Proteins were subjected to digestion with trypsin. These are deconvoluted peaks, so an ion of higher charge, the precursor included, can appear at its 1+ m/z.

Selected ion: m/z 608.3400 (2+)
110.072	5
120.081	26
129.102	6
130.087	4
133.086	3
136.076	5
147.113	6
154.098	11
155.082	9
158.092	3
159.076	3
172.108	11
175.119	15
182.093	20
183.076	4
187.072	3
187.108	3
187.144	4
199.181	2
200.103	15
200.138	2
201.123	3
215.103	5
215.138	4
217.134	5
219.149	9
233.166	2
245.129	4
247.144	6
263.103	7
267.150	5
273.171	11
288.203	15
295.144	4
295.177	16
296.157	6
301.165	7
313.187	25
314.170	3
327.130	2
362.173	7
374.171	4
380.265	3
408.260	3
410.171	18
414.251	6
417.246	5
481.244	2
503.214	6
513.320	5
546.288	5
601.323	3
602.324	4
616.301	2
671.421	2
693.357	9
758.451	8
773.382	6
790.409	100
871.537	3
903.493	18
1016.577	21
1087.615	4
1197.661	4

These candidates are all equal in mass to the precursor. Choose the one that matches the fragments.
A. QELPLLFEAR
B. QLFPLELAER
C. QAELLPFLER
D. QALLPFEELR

D; QALLPFEELR.

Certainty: 0.99
Peak identities:
120.081 immonium F
158.092 y1-NH3
172.108 a2
175.119 y1
182.093 b2-H2O
183.076 b2-NH3
200.103 b2
217.134 int PF-CO
245.129 int PF
288.203 y2
295.177 b3-H2O
296.157 b3-NH3
313.187 b3
374.171 int PFE
408.260 b4-H2O
417.246 y3
503.214 int PFEE
546.288 y4
616.301 int PFEEL
693.357 y5
773.382 y6-NH3
790.409 y6
903.493 y7
1016.577 y8
1087.615 y9